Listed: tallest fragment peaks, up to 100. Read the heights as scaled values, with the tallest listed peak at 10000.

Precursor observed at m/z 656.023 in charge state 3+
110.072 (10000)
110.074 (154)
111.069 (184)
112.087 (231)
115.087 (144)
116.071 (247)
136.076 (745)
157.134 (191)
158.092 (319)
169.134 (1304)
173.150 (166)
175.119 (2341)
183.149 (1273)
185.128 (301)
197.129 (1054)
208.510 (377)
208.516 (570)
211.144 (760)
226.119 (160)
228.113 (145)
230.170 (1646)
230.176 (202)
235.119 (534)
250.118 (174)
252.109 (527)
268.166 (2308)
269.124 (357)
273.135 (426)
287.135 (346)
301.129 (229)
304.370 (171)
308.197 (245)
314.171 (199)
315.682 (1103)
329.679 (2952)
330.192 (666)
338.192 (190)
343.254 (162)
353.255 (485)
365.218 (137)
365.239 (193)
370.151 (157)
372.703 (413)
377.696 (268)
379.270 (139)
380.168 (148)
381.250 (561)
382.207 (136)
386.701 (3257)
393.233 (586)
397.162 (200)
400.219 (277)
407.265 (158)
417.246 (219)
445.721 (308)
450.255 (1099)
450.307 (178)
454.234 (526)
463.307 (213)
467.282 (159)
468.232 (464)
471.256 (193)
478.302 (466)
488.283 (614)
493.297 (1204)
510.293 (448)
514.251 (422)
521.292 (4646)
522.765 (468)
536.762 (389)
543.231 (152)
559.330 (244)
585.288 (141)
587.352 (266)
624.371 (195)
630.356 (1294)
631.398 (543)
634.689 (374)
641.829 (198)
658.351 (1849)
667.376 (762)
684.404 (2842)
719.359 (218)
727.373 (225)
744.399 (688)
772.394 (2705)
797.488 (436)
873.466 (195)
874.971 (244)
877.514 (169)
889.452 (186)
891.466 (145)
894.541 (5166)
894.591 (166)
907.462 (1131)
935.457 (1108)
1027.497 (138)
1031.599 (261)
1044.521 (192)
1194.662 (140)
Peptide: [TMT6plex]-YGAHNYHPLPVALER (secure)
PTMs: a TMT 6/10/11-plex tag on the N-terminus
Molecular formula: C88[13C]4H137N24[15N]O23
Monoisotopic mass: 1965.0424 Da
Neutral mass: 1965.047 Da
Residues the ladder does not order: L13-E14
Fragment assignments:
175.119  y1
417.246  y3
488.283  y4
587.352  y5
684.404  y6
797.488  y7
894.541  y8
1031.599  y9
1194.662  y10
393.233  b1
450.255  b2
521.292  b3
658.351  b4
329.679  b4++
772.394  b5
386.701  b5++
935.457  b6
468.232  b6++
536.762  b7++
585.288  b8++
641.829  b9++
158.092  y1-NH3
287.135  y2-NH3
400.219  y3-NH3
471.256  y4-NH3
667.376  y6-NH3
877.514  y8-NH3
377.696  b5-H2O++
365.239  a1
493.297  a3
630.356  a4
744.399  a5
907.462  a6
157.134  int(AL-CO)
169.134  int(PV-CO)
183.149  int(PL-CO)
185.128  int(AL)
197.129  int(PV)
211.144  int(PL)
235.119  int(HP)
252.109  int(HN)
268.166  int(PVA)
273.135  int(YH-CO)
301.129  int(YH)
308.197  int(PLP)
314.171  int(ALE)
380.168  int(GAHN)
381.250  int(LPVA)
407.265  int(PLPV)
478.302  int(PLPVA)
510.293  int(PVALE)
110.072  imm. H
112.087  imm. R-NH3
136.076  imm. Y
230.170  cleaved tag

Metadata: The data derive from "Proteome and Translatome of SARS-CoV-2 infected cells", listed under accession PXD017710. Sample: Homo sapiens. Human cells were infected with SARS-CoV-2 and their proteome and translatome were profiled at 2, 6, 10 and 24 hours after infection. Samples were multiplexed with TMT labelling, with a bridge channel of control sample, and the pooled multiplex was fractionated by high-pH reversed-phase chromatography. The sample: run type: fraction series; material: cells; fraction: 4. For digestion, trypsin was used. Mass spectrometer: Q Exactive HF. Fragmentation method: HCD.